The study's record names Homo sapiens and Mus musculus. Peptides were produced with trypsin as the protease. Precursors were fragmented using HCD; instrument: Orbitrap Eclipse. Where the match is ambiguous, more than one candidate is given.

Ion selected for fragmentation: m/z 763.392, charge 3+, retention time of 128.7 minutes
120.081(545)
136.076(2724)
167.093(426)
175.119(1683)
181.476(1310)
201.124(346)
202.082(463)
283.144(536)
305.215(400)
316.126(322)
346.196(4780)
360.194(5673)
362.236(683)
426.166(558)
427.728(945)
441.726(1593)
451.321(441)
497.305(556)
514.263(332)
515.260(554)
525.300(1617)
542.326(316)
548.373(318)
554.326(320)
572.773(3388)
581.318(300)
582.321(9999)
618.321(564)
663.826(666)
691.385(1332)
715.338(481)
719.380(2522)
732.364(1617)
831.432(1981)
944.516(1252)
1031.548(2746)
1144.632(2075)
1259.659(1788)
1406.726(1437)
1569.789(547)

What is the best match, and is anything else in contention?
(+304.21)-GYGHYFDLSLVNSNLER 99%

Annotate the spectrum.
[(175.119, "y1+"), (618.321, "y5+"), (732.364, "y6+"), (831.432, "y7+"), (944.516, "y8+"), (1031.548, "y9+"), (1144.632, "y10+"), (1259.659, "y11+"), (1406.726, "y12+"), (1569.789, "y13+"), (362.236, "b1+"), (525.300, "b2+"), (582.321, "b3+"), (719.380, "b4+"), (360.194, "b4++"), (441.726, "b5++"), (515.260, "b6++"), (572.773, "b7++"), (514.263, "y4-NH3+"), (715.338, "y6-NH3+"), (663.826, "b9-H2O++"), (497.305, "a2+"), (554.326, "a3+"), (691.385, "a4+"), (201.124, "int(LS)"), (202.082, "int(NS)"), (316.126, "int(NSN)"), (426.166, "int(YFD)"), (120.081, "F immonium"), (136.076, "Y immonium"), (305.215, "tag ion")]

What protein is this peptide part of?
MAGUK p55 subfamily member 2 (Mpp2, Q9WV34, Mus musculus), residues 511 to 527.

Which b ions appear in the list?
b1, b2, b3, b4, b5, b6 and b7.

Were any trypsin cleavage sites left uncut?
The peptide contains none.

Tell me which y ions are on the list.
y1, y5, y6, y7, y8, y9, y10, y11, y12 and y13.